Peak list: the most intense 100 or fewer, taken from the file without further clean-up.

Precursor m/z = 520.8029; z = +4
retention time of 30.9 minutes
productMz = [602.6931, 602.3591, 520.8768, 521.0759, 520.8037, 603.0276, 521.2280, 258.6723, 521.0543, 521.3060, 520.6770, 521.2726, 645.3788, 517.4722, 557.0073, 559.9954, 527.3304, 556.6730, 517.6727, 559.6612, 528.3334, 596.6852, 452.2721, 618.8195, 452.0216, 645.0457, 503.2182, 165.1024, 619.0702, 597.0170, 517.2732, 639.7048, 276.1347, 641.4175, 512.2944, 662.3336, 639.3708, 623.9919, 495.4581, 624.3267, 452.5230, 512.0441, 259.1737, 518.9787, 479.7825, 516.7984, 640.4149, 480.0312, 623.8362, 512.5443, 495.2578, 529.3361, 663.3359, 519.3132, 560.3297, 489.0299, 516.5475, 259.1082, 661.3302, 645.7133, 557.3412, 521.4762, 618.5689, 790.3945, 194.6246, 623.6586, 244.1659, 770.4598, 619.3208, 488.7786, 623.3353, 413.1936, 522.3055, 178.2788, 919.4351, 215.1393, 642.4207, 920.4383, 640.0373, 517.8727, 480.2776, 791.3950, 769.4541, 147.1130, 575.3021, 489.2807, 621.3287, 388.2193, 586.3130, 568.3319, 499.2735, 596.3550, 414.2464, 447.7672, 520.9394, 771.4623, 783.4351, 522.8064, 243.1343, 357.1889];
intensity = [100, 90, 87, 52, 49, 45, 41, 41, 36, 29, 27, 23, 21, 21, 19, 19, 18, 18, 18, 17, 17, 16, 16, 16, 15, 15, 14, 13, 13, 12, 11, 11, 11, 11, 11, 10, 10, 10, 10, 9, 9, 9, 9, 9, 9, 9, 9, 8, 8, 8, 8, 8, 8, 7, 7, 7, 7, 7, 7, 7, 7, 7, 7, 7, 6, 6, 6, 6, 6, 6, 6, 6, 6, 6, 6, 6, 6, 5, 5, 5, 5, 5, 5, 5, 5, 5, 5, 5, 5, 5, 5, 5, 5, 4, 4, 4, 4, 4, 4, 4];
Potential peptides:
1) FQHILRVLNTNIDGRRK (confidence 0.99)
Elemental formula: C91H154N32O24; Calculated mass: 2079.1814 Da; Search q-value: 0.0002; Order taken from the database: L5-V7, L8-N9, T10-D13, G14-R16
Peak labels:
  147.11 y(1)
  258.67 y(4)^2
  259.11 b(2)-NH3
  259.17 y(4)^2 13C
  276.13 b(2)
  413.19 b(3)
  447.77 b(7)^2
  452.02 y(15)^4
  452.27 y(15)^4 13C
  452.52 y(15)^4 13C2
  480.28 y(8)^2
  516.55 parent-NH3^4
  516.80 parent-NH3^4 13C
  518.98 y(13)^3
  519.31 y(13)^3 13C
  520.80 parent^4
  521.05 parent^4 13C
  556.67 y(14)^3
  557.01 y(14)^3 13C
  557.34 y(14)^3 13C2
  602.36 y(15)^3
  602.69 y(15)^3 13C
  603.03 y(15)^3 13C2
  645.05 y(16)^3
  645.38 y(16)^3 13C
  645.71 y(16)^3 13C2
  769.45 y(13)-NH3^2
Looks chimeric with: GRTVIIEQSWGSPK, 3+, precursor 519.95. Ions: y(2) 244.17, y(4) 388.22, b(4) 414.25, b(5) 527.33, b(6) 640.41, y(6) 661.33

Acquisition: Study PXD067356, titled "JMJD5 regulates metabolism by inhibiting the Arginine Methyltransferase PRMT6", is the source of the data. The study's record names Homo sapiens and Mus musculus. Sample conditions: genotype: JMJD5 wild type. Enzymatic digestion was performed using trypsin. Spectra were acquired by HCD fragmentation; the instrument was Orbitrap Fusion Lumos.